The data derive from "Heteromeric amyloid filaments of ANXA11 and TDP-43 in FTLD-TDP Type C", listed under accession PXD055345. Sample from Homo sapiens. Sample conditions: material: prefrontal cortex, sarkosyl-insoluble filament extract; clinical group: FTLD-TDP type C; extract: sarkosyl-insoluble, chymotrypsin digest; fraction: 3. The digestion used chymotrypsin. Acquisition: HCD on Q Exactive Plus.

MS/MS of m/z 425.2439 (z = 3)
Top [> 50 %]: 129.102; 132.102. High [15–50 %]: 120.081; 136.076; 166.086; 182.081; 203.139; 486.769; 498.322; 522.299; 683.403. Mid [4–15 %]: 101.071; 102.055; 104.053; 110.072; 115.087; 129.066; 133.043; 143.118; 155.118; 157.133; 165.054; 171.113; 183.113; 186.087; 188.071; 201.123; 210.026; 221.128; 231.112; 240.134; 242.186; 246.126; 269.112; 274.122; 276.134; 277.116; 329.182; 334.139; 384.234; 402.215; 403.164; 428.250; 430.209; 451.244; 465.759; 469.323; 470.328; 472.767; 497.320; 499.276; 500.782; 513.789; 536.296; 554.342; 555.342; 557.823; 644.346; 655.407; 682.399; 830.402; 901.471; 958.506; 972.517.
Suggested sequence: IKC[Carbamidomethyl]LEKEVAAL (secure)
Chemical formula: C56H100N14O17S; Monoisotopic mass: 1272.7112 Da; Precursor error: -1.0 ppm; Backbone bonds with an ion: 7 of 10; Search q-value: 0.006; Protein: X-ray repair cross-complementing protein 6 (XRCC6, P12956); Protein positions: 387-397; Organism: Homo sapiens; Order taken from the database: I1-K2, L4-E5, K6-E7
Peak annotations: y1 = 132.102, y2 = 203.139, b2 = 242.186, b3 = 402.215, b5 = 644.346, b7 = 901.471, b7(2+) = 451.244, b8(2+) = 500.782, b9(2+) = 536.296, y8-NH3(2+) = 428.250, internal C[Carbamidomethyl]LE = 403.164, imm E = 102.055, imm C(cam) = 133.043
Probable co-eluting peptide: RLGGIGQF, charge 2, m/z 424.24; its peaks: y1 = 166.086, b4 = 384.234, b5 = 497.320, b6 = 554.342, b7 = 682.399